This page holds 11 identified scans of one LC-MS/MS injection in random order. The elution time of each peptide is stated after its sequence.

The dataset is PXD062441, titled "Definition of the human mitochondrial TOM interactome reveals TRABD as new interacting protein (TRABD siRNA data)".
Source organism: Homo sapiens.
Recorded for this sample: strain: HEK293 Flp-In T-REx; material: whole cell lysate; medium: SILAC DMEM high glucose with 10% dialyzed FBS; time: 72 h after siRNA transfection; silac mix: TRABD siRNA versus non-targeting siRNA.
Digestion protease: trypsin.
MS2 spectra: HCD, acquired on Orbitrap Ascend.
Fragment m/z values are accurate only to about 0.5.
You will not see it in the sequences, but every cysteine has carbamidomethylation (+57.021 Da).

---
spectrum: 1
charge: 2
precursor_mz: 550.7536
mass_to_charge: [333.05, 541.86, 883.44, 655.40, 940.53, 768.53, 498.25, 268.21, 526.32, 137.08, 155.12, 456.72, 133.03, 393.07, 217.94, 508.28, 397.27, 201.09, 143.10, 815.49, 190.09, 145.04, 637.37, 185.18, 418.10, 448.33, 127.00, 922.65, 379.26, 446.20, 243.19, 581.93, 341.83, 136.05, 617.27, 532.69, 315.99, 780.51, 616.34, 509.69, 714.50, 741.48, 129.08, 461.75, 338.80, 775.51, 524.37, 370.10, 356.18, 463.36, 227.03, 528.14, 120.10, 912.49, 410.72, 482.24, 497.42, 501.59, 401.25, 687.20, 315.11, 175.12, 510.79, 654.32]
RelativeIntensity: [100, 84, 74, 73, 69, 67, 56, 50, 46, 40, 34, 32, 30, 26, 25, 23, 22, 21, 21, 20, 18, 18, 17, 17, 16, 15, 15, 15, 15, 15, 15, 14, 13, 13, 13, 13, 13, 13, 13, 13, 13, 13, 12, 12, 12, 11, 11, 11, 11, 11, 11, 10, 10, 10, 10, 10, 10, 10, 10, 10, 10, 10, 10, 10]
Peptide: CGDLEEELK[+8.0142]
Posterior probability: 0.99
Also possible: none found
Marked peaks:
m/z 155.12: y1
m/z 268.21: y2
m/z 397.27: y3
m/z 526.32: y4
m/z 655.40: y5
m/z 768.53: y6
m/z 883.44: y7
m/z 940.53: y8
m/z 217.94: b2
m/z 333.05: b3
m/z 446.20: b4
m/z 137.08: y1-H2O
m/z 379.26: y3-H2O
m/z 508.28: y4-H2O
m/z 637.37: y5-H2O
m/z 315.11: b3-H2O
m/z 133.03: a1
m/z 190.09: a2
m/z 541.86: prec-H2O^2
tR = 31.4 min

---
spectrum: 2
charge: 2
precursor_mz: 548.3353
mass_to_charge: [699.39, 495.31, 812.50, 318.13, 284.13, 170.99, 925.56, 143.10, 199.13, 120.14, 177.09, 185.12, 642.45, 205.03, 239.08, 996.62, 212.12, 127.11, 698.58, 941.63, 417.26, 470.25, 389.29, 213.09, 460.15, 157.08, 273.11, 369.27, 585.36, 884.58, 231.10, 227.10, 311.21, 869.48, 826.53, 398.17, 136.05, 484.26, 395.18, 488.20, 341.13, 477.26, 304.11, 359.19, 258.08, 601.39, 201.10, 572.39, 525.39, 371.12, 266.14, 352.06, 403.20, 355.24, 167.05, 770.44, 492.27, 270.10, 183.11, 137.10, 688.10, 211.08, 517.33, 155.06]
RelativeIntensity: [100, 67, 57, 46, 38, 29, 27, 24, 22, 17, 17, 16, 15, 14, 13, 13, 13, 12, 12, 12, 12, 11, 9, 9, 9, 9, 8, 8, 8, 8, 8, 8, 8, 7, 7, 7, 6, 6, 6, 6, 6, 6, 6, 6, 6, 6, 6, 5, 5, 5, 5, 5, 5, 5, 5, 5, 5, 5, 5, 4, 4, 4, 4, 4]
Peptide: VALIGFPSVGK[+8.0142]
Posterior probability: 0.99
Also possible: none found
Marked peaks:
m/z 155.06: y1
m/z 212.12: y2
m/z 311.21: y3
m/z 398.17: y4
m/z 495.31: y5
m/z 642.45: y6
m/z 699.39: y7
m/z 812.50: y8
m/z 925.56: y9
m/z 996.62: y10
m/z 170.99: b2
m/z 284.13: b3
m/z 601.39: b6
m/z 884.58: b9
m/z 941.63: b10
m/z 477.26: y5-H2O
m/z 266.14: b3-H2O
m/z 143.10: a2
m/z 369.27: a4
m/z 120.14: Imm-F
tR = 59.4 min

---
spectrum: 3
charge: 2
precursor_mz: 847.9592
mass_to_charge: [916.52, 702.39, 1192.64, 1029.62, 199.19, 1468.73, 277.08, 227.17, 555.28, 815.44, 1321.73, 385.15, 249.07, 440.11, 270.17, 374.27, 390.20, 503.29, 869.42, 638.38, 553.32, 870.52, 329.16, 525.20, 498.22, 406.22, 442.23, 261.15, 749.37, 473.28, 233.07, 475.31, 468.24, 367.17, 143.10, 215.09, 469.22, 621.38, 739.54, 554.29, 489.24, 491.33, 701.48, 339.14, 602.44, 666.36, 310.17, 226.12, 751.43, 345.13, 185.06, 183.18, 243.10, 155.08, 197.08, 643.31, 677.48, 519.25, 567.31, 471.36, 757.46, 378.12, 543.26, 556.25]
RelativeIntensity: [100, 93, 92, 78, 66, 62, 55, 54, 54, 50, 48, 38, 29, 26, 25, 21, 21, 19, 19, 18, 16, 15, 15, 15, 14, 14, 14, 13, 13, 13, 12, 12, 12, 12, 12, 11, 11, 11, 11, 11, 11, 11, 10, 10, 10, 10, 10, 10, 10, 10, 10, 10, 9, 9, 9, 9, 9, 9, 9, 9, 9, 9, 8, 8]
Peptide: LLFEYLTLFGIDDK[+8.0142]
Posterior probability: 0.99
Also possible: none found
Marked peaks:
m/z 155.08: y1
m/z 270.17: y2
m/z 385.15: y3
m/z 498.22: y4
m/z 555.28: y5
m/z 702.39: y6
m/z 815.44: y7
m/z 916.52: y8
m/z 1029.62: y9
m/z 1192.64: y10
m/z 1321.73: y11
m/z 1468.73: y12
m/z 227.17: b2
m/z 374.27: b3
m/z 503.29: b4
m/z 666.36: b5
m/z 367.17: y3-H2O
m/z 199.19: a2
m/z 475.31: a4
m/z 638.38: a5
m/z 751.43: a6
m/z 556.25: y5+i
tR = 74.1 min

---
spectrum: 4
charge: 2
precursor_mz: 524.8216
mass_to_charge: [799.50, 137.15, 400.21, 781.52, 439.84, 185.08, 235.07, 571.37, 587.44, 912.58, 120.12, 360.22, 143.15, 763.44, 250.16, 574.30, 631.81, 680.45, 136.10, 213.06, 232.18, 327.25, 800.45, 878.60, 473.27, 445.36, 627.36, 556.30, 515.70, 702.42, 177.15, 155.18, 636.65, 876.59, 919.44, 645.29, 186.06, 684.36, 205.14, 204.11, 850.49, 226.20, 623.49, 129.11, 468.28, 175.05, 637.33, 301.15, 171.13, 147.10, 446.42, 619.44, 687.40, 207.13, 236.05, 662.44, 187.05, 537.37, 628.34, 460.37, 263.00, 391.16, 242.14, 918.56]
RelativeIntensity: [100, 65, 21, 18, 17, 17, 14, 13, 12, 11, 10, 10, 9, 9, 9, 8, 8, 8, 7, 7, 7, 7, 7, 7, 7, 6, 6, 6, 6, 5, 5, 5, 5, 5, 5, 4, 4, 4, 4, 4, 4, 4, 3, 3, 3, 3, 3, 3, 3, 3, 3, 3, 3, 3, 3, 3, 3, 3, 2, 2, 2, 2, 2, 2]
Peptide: K[+8.0142]LPDFLTAK[+8.0142]
Posterior probability: 0.99
Also possible: none found
Marked peaks:
m/z 155.18: y1
m/z 226.20: y2
m/z 327.25: y3
m/z 587.44: y5
m/z 702.42: y6
m/z 799.50: y7
m/z 400.21: y7^2
m/z 912.58: y8
m/z 250.16: b2
m/z 137.15: y1-H2O
m/z 684.36: y6-H2O
m/z 781.52: y7-H2O
m/z 232.18: b2-H2O
m/z 445.36: b4-NH3
m/z 876.59: b8-H2O
m/z 120.12: Imm-F
m/z 800.45: y7+i
tR = 47.2 min

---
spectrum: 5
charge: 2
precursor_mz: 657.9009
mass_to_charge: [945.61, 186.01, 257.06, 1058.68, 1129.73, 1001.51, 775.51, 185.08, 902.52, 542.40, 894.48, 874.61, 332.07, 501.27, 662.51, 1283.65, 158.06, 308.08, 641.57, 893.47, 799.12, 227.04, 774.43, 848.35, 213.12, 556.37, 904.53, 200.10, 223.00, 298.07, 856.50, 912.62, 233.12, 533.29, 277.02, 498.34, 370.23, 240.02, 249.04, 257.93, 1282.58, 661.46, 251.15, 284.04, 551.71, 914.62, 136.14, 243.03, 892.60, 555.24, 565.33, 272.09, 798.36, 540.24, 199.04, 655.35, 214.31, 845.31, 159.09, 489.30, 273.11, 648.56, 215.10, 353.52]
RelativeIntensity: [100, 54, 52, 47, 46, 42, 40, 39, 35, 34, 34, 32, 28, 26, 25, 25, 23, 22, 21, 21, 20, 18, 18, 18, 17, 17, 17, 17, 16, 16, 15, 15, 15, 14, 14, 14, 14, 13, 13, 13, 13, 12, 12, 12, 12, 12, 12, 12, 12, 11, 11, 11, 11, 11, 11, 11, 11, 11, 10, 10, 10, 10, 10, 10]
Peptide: NAAIAVLEELK[+8.0142]K[+8.0142]
Posterior probability: 0.99
Also possible: none found
Marked peaks:
m/z 533.29: y4
m/z 662.51: y5
m/z 775.51: y6
m/z 874.61: y7
m/z 945.61: y8
m/z 1058.68: y9
m/z 1129.73: y10
m/z 565.33: y10^2
m/z 186.01: b2
m/z 257.06: b3
m/z 370.23: b4
m/z 540.24: b6
m/z 240.02: b3-NH3
m/z 893.47: b9-H2O
m/z 894.48: b9-NH3
m/z 158.06: a2
tR = 59.2 min

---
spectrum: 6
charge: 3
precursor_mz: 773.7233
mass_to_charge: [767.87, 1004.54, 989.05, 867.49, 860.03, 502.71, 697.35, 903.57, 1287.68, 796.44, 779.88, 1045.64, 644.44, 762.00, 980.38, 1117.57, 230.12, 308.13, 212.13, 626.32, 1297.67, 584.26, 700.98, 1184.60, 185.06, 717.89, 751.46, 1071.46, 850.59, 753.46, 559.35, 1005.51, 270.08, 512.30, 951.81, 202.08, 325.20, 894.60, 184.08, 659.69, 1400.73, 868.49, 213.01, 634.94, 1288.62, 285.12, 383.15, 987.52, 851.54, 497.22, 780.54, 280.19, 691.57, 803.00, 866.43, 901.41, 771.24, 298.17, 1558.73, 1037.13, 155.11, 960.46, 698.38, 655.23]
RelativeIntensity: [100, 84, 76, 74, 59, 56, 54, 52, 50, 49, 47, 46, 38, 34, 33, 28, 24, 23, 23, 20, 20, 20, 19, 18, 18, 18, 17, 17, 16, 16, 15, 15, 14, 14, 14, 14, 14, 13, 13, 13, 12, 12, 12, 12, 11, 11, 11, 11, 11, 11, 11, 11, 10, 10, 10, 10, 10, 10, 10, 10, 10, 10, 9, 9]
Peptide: QTIGNSCGTIGLIHAVANNQDK[+8.0142]
Posterior probability: 0.99
Also possible: none found
Marked peaks:
m/z 155.11: y1
m/z 270.08: y2
m/z 512.30: y4
m/z 626.32: y5
m/z 697.35: y6
m/z 796.44: y7
m/z 867.49: y8
m/z 1004.54: y9
m/z 502.71: y9^2
m/z 1117.57: y10
m/z 559.35: y10^2
m/z 1287.68: y12
m/z 644.44: y12^2
m/z 1400.73: y13
m/z 700.98: y13^2
m/z 751.46: y14^2
m/z 1558.73: y15
m/z 779.88: y15^2
m/z 860.03: y16^2
m/z 903.57: y17^2
m/z 960.46: y18^2
m/z 989.05: y19^2
m/z 659.69: y19^3
m/z 1045.64: y20^2
m/z 230.12: b2
m/z 987.52: y9-NH3
m/z 894.60: y17-H2O^2
m/z 212.13: b2-H2O
m/z 325.20: b3-H2O
m/z 383.15: b4-NH3
m/z 497.22: b5-NH3
m/z 584.26: b6-NH3
m/z 901.41: b9-H2O
m/z 1071.46: b11-H2O
m/z 1184.60: b12-H2O
m/z 1297.67: b13-H2O
m/z 717.89: b14-H2O^2
m/z 753.46: b15-H2O^2
m/z 803.00: b16-H2O^2
m/z 202.08: a2
m/z 767.87: prec-H2O^3
m/z 698.38: y6+i
m/z 868.49: y8+i
m/z 1005.51: y9+i
m/z 1288.62: y12+i
tR = 54.1 min

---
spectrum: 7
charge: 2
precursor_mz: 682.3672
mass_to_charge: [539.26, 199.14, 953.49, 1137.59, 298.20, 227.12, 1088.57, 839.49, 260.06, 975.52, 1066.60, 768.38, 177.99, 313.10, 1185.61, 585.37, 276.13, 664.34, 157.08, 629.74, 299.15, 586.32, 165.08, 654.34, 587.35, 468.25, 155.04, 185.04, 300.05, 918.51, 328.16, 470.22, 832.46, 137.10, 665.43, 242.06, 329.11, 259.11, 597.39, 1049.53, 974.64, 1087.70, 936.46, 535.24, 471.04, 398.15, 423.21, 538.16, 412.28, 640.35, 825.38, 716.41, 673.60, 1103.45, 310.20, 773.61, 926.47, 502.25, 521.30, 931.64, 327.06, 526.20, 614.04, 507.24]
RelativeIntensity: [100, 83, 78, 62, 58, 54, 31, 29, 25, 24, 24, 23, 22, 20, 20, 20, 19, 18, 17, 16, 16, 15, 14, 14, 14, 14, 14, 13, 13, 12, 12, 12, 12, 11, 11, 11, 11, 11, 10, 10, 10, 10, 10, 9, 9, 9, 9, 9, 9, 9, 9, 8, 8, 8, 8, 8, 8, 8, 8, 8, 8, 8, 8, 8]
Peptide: LIAINANDPEASK[+8.0142]
Posterior probability: 0.99
Also possible: none found
Marked peaks:
m/z 155.04: y1
m/z 242.06: y2
m/z 313.10: y3
m/z 539.26: y5
m/z 654.34: y6
m/z 768.38: y7
m/z 839.49: y8
m/z 953.49: y9
m/z 1066.60: y10
m/z 1137.59: y11
m/z 227.12: b2
m/z 298.20: b3
m/z 825.38: b8
m/z 137.10: y1-H2O
m/z 521.30: y5-H2O
m/z 936.46: y9-NH3
m/z 1049.53: y10-NH3
m/z 507.24: b5-H2O
m/z 199.14: a2
m/z 673.60: prec-H2O^2
tR = 37.8 min

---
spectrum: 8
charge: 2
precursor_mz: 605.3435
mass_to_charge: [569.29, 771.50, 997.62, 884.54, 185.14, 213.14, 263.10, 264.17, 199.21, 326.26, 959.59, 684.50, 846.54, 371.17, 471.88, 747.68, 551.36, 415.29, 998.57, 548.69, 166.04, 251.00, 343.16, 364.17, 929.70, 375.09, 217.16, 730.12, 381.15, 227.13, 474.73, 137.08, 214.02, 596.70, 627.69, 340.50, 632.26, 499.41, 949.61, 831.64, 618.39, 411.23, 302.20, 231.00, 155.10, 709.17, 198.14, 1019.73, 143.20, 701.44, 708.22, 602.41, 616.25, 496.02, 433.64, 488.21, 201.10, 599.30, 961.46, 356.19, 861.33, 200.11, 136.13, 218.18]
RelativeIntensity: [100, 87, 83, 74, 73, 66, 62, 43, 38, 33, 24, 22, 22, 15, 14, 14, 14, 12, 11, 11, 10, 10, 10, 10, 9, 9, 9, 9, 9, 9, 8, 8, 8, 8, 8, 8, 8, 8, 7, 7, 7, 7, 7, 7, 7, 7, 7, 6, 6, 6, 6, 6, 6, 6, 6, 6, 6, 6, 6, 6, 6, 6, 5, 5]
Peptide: VLLISDPTTDK[+8.0142]
Posterior probability: 0.99
Also possible: none found
Marked peaks:
m/z 155.10: y1
m/z 371.17: y3
m/z 569.29: y5
m/z 684.50: y6
m/z 343.16: y6^2
m/z 771.50: y7
m/z 884.54: y8
m/z 997.62: y9
m/z 499.41: y9^2
m/z 213.14: b2
m/z 326.26: b3
m/z 137.08: y1-H2O
m/z 551.36: y5-H2O
m/z 185.14: a2
m/z 411.23: a4
m/z 998.57: y9+i
tR = 43.0 min

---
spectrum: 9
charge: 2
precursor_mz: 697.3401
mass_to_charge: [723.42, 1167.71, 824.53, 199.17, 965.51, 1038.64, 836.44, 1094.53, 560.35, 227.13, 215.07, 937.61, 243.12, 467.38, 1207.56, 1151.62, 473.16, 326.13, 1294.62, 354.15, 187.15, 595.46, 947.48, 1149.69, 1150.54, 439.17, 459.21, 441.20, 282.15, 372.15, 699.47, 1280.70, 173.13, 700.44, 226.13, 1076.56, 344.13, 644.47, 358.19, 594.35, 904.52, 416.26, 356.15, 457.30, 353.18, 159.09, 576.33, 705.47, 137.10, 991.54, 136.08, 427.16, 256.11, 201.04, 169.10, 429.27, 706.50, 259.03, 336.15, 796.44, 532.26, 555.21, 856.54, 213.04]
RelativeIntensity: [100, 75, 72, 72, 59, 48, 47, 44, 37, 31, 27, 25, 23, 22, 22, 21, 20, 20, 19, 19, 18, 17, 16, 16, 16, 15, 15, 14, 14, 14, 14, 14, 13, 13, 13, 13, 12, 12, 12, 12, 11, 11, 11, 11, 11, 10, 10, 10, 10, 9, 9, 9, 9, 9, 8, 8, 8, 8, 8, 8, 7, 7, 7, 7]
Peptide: VSLEEIYSGCTK[+8.0142]
Posterior probability: 0.99
Also possible: none found
Marked peaks:
m/z 256.11: y2
m/z 416.26: y3
m/z 473.16: y4
m/z 560.35: y5
m/z 723.42: y6
m/z 836.44: y7
m/z 965.51: y8
m/z 1094.53: y9
m/z 1207.56: y10
m/z 1294.62: y11
m/z 187.15: b2
m/z 429.27: b4
m/z 137.10: y1-H2O
m/z 947.48: y8-H2O
m/z 169.10: b2-H2O
m/z 282.15: b3-H2O
m/z 159.09: a2
m/z 136.08: Imm-Y
tR = 48.5 min

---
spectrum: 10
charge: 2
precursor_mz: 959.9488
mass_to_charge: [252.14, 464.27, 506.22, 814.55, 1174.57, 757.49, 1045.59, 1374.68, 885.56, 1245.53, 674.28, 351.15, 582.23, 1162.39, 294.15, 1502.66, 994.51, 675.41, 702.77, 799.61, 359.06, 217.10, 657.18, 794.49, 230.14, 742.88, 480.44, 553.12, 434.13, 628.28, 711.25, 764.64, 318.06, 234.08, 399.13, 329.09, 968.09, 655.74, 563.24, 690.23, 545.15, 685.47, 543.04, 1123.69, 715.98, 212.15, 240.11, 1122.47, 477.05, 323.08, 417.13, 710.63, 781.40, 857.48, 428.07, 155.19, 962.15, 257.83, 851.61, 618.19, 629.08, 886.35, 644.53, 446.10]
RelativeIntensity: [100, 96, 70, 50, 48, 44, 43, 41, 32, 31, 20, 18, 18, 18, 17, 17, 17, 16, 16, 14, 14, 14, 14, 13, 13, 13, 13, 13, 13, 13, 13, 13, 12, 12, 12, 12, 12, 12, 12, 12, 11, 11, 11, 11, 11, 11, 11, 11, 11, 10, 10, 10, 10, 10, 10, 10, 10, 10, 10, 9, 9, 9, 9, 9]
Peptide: VTDTQEAECAGPPVPDPK[+8.0142]
Posterior probability: 0.99
Also possible: none found
Marked peaks:
m/z 155.19: y1
m/z 252.14: y2
m/z 464.27: y4
m/z 563.24: y5
m/z 757.49: y7
m/z 814.55: y8
m/z 885.56: y9
m/z 1045.59: y10
m/z 1174.57: y11
m/z 1245.53: y12
m/z 1374.68: y13
m/z 1502.66: y14
m/z 417.13: b4
m/z 545.15: b5
m/z 674.28: b6
m/z 1162.39: b11
m/z 234.08: y2-H2O
m/z 399.13: b4-H2O
m/z 657.18: b6-NH3
m/z 857.48: b8-NH3
tR = 35.3 min

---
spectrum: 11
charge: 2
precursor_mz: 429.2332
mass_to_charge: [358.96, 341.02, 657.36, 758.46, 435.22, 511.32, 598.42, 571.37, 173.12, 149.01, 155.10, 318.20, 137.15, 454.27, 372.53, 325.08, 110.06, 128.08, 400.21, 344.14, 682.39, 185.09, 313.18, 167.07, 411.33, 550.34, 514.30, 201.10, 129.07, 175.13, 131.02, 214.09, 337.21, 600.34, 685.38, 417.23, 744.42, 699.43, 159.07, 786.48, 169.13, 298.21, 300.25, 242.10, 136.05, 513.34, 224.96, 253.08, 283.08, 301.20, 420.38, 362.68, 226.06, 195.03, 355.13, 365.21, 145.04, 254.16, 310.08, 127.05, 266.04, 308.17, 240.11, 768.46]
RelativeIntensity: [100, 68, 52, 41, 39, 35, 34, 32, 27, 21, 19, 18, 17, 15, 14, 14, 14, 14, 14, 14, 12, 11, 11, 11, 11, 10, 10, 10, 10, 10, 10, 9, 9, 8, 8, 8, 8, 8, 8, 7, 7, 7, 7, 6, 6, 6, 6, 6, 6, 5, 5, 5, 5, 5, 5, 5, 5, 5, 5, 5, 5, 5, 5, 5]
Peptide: ASQGPVYK[+8.0142]
Posterior probability: 0.99
Also possible: none found
Marked peaks:
m/z 155.10: y1
m/z 318.20: y2
m/z 417.23: y3
m/z 514.30: y4
m/z 571.37: y5
m/z 699.43: y6
m/z 786.48: y7
m/z 159.07: b2
m/z 344.14: b4
m/z 137.15: y1-H2O
m/z 300.25: y2-H2O
m/z 400.21: y3-NH3
m/z 682.39: y6-NH3
m/z 768.46: y7-H2O
m/z 685.38: b7-H2O
m/z 131.02: a2
m/z 420.38: prec-H2O^2
m/z 136.05: Imm-Y
tR = 14.5 min